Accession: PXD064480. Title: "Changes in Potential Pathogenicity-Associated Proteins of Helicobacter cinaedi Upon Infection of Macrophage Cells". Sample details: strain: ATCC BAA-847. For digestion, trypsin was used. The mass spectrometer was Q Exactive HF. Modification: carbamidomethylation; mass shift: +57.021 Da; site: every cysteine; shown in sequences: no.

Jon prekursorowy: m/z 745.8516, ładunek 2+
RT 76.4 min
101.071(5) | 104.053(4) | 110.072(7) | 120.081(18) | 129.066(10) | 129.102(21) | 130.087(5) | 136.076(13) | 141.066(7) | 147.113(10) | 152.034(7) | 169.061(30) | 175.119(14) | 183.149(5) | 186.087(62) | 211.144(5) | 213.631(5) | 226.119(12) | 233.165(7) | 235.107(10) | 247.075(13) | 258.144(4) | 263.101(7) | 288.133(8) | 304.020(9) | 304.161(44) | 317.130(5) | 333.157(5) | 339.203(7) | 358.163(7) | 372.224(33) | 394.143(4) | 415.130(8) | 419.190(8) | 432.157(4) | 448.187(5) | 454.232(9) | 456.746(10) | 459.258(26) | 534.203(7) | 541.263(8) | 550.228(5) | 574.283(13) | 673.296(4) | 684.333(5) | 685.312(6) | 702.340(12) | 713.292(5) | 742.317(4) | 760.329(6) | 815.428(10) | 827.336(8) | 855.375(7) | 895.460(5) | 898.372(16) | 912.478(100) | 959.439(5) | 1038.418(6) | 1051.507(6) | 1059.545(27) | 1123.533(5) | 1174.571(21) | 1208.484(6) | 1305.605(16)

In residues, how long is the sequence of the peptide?
Residues: 13.

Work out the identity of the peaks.
147.11 = y_1 +K | 372.22 = y_3 +PQ | 459.26 = y_4 +S | 574.28 = y_5 +D | 702.34 = y_6 +Q | 815.43 = y_7 +L | 912.48 = y_8 +P | 456.75 = y_8(2+) | 1059.55 = y_9 +F | 1174.57 = y_10 +D | 1305.61 = y_11 +M | 186.09 = b_2 +GQ | 317.13 = b_3 +M | 432.16 = b_4 +D | 129.10 = y_1-H2O | 130.09 = y_1-NH3 | 258.14 = y_2-NH3 | 684.33 = y_6-H2O | 685.31 = y_6-NH3 | 895.46 = y_8-NH3 | 169.06 = b_2-NH3 | 415.13 = b_4-NH3 | 183.15 = PL-CO internal | 211.14 = PL internal | 226.12 = PQ internal | 235.11 = DF-CO internal | 247.08 = MD internal | 263.10 = DF internal | 339.20 = PLQ internal | 394.14 = MDF internal | 454.23 = PLQD internal | 541.26 = PLQDS internal | 101.07 = Q immonium | 104.05 = M immonium | 120.08 = F immonium

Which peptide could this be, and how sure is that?
GQMDFPLQDSPQK
Chance of being right: 0.99

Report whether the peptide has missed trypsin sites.
Zero.

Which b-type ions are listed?
b2, b3 and b4.

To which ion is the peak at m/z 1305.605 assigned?
The ion observed at m/z 1305.605 is y_11. It represents the last 11 residues (MDFPLQDSPQK), charge 1+.

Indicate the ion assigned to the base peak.
The signal at m/z 912.478 corresponds to y_8, namely the last 8 residues (PLQDSPQK), charge 1+.